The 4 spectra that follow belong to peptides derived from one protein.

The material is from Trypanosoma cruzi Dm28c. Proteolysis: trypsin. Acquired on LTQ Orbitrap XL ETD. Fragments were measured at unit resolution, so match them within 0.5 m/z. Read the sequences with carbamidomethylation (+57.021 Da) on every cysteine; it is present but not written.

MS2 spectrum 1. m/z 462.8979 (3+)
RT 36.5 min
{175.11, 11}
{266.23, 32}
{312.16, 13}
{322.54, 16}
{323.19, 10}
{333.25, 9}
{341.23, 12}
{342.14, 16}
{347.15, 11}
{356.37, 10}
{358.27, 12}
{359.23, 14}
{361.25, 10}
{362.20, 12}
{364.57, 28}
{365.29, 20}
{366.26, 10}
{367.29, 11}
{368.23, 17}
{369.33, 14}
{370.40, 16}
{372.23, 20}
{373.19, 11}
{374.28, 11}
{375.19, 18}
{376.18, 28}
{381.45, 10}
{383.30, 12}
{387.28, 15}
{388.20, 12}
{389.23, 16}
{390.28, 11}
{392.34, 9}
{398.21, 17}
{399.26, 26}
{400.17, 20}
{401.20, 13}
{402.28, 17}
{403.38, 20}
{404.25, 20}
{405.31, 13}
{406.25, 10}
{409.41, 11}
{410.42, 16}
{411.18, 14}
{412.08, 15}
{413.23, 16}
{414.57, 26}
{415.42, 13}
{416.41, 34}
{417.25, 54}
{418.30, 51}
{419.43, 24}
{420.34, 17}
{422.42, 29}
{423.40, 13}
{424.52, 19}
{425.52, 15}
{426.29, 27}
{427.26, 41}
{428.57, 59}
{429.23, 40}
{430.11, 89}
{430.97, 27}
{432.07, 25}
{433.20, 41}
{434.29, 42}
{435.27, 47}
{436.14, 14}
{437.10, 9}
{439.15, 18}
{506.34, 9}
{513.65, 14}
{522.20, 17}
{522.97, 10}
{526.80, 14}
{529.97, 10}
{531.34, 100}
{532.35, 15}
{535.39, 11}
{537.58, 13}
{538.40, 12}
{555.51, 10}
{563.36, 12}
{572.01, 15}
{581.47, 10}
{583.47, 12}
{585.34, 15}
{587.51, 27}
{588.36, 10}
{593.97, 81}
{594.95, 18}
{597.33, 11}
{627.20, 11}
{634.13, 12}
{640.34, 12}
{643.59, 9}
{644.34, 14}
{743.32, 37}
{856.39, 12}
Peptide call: ARGDEDVLPVCR (very strong)
Fragment annotation: 175.11 -> y1 | 266.23 -> y4 2+ | 428.57 -> b8 2+ | 430.11 -> y7 2+ | 434.29 -> y3 | 526.80 -> b10 2+ | 531.34 -> y4 | 532.35 -> y4 iso1 | 644.34 -> y5 or b6 | 743.32 -> b7 or y6 | 856.39 -> b8

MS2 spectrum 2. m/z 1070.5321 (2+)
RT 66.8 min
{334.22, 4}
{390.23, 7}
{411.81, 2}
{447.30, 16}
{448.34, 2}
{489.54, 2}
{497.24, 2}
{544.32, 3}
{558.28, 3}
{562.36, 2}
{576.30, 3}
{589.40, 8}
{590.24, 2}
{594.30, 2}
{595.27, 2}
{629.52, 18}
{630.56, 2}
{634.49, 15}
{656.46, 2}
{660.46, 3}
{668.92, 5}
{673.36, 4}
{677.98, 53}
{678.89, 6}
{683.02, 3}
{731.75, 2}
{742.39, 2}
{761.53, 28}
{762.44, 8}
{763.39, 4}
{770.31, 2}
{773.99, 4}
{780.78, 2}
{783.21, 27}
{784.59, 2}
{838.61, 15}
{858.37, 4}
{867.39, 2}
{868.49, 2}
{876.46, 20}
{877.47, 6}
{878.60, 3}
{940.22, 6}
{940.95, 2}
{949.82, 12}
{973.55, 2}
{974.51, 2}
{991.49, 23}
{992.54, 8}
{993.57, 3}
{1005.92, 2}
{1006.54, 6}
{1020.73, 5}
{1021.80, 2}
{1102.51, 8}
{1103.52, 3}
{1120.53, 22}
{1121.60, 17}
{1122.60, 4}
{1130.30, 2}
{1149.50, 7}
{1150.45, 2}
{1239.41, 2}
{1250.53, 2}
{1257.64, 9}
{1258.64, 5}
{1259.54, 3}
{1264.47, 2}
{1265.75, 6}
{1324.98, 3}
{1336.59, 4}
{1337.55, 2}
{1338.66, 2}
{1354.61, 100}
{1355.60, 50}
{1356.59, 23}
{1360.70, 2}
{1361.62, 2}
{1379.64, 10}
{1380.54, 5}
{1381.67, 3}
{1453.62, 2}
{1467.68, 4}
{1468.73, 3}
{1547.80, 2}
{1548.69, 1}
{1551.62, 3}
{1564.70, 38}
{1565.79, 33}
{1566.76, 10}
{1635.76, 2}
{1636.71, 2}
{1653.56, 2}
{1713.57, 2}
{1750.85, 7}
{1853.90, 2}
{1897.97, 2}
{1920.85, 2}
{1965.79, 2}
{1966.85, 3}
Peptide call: [+42.0106]-SIFGEPLPHEDDTATSLIR (very strong)
Fragment annotation: 390.23 -> b3 | 447.30 -> b4 | 448.34 -> b4 iso1 | 558.28 -> b5-H2O | 576.30 -> b5 | 589.40 -> y5 | 590.24 -> y5 iso1 | 629.52 -> y11 2+ | 660.46 -> y6 | 668.92 -> y12-H2O 2+ | 673.36 -> b6 | 677.98 -> y12 2+ | 761.53 -> y7 | 762.44 -> y7 iso1 | 773.99 -> y14-H2O 2+ | 783.21 -> y14 2+ | 838.61 -> y15-H2O 2+ | 876.46 -> y8 | 877.47 -> y8 iso1 | 949.82 -> y17 2+ | 973.55 -> y9-H2O | 974.51 -> y9-NH3 | 991.49 -> y9 | 992.54 -> y9 iso1 | 1102.51 -> y10-H2O | 1120.53 -> y10 | 1121.60 -> y10 iso1 | 1149.50 -> b10 | 1150.45 -> b10 iso1 | 1257.64 -> y11 | 1258.64 -> y11 iso1 | 1336.59 -> y12-H2O | 1337.55 -> y12-H2O iso1 | 1354.61 -> y12 | 1355.60 -> y12 iso1 | 1361.62 -> b12-H2O | 1379.64 -> b12 | 1380.54 -> b12 iso1 | 1467.68 -> y13 | 1468.73 -> y13 iso1 | 1551.62 -> b14 | 1564.70 -> y14 | 1565.79 -> y14 iso1 | 1750.85 -> y16

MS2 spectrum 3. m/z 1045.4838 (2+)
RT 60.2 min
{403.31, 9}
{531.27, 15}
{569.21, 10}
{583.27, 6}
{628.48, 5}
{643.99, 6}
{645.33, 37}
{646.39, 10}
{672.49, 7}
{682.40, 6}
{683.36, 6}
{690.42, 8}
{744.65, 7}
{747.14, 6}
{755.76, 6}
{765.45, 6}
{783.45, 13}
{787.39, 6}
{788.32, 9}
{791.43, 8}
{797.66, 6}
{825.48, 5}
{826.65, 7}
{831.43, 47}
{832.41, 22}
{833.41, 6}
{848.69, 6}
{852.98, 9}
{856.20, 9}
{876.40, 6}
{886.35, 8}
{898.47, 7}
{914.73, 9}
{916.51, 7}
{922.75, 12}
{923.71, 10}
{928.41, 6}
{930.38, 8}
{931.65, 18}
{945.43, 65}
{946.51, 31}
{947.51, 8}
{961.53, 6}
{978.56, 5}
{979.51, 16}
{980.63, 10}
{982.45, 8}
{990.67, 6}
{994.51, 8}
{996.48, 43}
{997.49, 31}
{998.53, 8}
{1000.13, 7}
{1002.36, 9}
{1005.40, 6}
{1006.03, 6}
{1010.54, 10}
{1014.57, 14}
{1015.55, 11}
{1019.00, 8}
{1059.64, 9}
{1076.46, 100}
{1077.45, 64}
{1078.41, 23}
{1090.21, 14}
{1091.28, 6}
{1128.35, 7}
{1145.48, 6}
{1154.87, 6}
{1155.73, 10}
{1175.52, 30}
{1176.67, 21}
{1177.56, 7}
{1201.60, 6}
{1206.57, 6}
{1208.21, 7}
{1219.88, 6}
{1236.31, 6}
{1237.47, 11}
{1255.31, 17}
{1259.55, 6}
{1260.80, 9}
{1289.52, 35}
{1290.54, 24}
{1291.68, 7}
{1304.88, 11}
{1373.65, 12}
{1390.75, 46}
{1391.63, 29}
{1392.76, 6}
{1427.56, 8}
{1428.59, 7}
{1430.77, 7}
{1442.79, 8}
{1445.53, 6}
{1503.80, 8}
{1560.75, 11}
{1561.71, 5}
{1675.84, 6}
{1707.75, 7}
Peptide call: EVGEDGLTNVMNWNQEVR (very strong)
Fragment annotation: 403.31 -> y3 | 531.27 -> y4 | 569.21 -> b6-H2O | 645.33 -> y5 | 646.39 -> y5 iso1 | 682.40 -> b7-H2O | 783.45 -> b8-H2O | 831.43 -> y6 | 832.41 -> y6 iso1 | 898.47 -> b9-NH3 | 928.41 -> y7-NH3 | 931.65 -> y16 2+ | 945.43 -> y7 | 946.51 -> y7 iso1 | 996.48 -> b10-H2O | 997.49 -> b10-H2O iso1 | 1014.57 -> b10 | 1015.55 -> b10 iso1 | 1076.46 -> y8 | 1077.45 -> y8 iso1 | 1145.48 -> b11 | 1175.52 -> y9 | 1176.67 -> y9 iso1 | 1259.55 -> b12 | 1289.52 -> y10 | 1290.54 -> y10 iso1 | 1373.65 -> y11-NH3 | 1390.75 -> y11 | 1391.63 -> y11 iso1 | 1427.56 -> b13-H2O | 1445.53 -> b13 | 1503.80 -> y12 | 1560.75 -> y13 | 1561.71 -> y13 iso1 | 1675.84 -> y14

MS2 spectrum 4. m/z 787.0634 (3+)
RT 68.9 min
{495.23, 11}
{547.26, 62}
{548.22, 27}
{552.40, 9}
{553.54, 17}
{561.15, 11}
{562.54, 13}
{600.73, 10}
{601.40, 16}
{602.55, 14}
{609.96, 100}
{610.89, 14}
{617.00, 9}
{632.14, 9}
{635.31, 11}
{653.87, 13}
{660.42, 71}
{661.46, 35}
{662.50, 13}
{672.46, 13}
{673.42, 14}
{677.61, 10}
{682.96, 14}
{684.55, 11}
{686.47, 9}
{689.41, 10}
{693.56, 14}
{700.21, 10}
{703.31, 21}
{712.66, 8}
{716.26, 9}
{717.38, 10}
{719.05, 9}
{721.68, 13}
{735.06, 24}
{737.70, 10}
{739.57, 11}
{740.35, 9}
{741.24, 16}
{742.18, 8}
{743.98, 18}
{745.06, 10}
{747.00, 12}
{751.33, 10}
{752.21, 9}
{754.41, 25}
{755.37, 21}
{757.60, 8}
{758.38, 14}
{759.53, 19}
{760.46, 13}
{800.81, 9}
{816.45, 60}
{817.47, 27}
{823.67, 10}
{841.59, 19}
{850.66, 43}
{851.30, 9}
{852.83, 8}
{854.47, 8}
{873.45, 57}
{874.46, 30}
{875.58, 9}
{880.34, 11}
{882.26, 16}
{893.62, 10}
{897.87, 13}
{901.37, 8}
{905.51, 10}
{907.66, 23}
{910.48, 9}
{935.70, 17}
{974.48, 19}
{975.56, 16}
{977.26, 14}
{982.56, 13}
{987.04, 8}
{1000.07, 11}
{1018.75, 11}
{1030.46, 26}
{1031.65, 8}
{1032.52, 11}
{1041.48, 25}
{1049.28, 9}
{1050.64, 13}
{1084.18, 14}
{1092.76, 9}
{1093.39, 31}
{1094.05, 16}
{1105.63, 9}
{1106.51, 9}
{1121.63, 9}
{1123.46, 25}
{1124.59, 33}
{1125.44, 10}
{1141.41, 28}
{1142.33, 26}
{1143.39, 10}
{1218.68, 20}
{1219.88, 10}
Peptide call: IFQYTDNGTTPFTGGVLCVLR (very strong)
Fragment annotation: 547.26 -> y4 | 548.22 -> y4 iso1 | 609.96 -> y11 2+ | 635.31 -> b5-H2O | 660.42 -> y5 or y12 2+ | 739.57 -> y14 2+ | 743.98 -> b13 2+ | 751.33 -> b6-NH3 | 800.81 -> b15 2+ | 816.45 -> y7 | 817.47 -> y7 iso1 | 850.66 -> b16 2+ | 873.45 -> y8 | 874.46 -> y8 iso1 | 974.48 -> y9 | 987.04 -> b18 2+ | 1093.39 -> b20 2+ | 1121.63 -> y10 | 1123.46 -> y20 2+ or b10-H2O | 1141.41 -> b10 | 1218.68 -> y11 | 1219.88 -> y11 iso1

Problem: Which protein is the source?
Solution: C2 domain-containing protein (TCDM_06709, V5BG00).

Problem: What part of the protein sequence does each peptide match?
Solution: SIFGEPLPHEDDTATSLIR (2-20), ARGDEDVLPVCR (220-231), IFQYTDNGTTPFTGGVLCVLR (285-305), EVGEDGLTNVMNWNQEVR (495-512).

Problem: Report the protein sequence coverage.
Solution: They cover 70 of 935 residues (7%).